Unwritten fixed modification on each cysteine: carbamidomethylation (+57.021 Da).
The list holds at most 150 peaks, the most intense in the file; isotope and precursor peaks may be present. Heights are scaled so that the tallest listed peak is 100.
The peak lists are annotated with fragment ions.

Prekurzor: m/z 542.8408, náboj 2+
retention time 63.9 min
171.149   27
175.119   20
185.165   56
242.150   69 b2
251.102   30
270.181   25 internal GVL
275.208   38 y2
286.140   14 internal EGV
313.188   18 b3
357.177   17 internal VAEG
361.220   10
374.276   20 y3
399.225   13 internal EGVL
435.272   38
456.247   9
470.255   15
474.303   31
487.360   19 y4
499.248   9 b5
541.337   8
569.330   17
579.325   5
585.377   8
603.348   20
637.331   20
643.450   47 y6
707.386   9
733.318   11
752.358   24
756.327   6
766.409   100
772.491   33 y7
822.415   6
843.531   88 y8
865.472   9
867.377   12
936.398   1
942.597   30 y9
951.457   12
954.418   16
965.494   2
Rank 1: (carb)-VVAEGVLVKK [85%] / something unlisted [15%]
Calculated monoisotopic mass: 1083.6652 Da; Precursor mass error: +1.7 ppm; Cleavages seen: 8 of 9; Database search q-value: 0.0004

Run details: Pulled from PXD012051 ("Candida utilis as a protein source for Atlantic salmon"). The sample was obtained from Salmo salar. Recorded for this sample: material: blood plasma. The proteins had been digested by trypsin. Measurements were performed with Q Exactive as the instrument.